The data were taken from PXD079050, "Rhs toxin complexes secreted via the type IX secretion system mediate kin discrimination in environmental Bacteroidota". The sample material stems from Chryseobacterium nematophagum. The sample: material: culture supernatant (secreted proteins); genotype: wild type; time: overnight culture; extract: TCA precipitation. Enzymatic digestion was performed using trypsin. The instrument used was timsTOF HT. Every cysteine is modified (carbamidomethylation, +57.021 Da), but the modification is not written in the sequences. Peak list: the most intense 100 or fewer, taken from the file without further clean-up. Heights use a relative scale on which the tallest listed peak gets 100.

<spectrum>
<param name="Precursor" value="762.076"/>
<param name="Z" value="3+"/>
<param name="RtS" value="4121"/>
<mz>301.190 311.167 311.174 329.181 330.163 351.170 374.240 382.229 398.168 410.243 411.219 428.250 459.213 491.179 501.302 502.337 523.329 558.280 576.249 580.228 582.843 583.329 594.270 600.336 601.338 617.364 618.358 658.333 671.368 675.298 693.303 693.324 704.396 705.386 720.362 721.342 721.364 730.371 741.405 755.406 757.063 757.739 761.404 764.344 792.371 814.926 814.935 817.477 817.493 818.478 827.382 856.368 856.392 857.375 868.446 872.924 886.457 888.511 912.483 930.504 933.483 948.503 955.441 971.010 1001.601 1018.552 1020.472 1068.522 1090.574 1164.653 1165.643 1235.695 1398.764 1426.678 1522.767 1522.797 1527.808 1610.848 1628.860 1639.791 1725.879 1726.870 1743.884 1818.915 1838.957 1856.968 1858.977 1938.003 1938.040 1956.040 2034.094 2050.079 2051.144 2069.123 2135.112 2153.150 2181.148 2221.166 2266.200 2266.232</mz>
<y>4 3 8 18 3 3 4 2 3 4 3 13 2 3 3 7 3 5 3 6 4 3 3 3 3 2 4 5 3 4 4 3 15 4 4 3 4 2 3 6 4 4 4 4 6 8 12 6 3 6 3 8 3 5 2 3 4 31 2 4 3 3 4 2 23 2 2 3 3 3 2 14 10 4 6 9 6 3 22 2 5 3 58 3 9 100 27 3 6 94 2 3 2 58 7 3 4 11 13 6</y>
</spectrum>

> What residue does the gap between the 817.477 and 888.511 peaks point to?
Between the peaks lies a gap of 71.034, matching alanine (A), for which the residue mass is 71.037.

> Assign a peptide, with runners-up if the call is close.
NTLVLDTEYAYIALSDKGVAK (confidence 0.99)

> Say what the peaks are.
374.240 → y4
502.337 → y5
617.364 → y6
704.396 → y7
817.477 → y8
888.511 → y9
1001.601 → y10
501.302 → y10^2+
1164.653 → y11
582.843 → y11^2+
1235.695 → y12
618.358 → y12^2+
1398.764 → y13
1527.808 → y14
1628.860 → y15
814.926 → y15^2+
1743.884 → y16
1856.968 → y17
1956.040 → y18
2069.123 → y19
329.181 → b3
428.250 → b4
886.457 → b8
600.336 → y6-17
755.406 → y14-18^2+
1610.848 → y15-18
1725.879 → y16-18
1838.957 → y17-18
1938.040 → y18-18
2153.150 → y20-17
311.174 → b3-18
410.243 → b4-18
411.219 → b4-17
523.329 → b5-18
868.446 → b8-18
301.190 → a3
459.213 → int LDTE
818.478 → y8 isotope
1726.870 → y16-18 isotope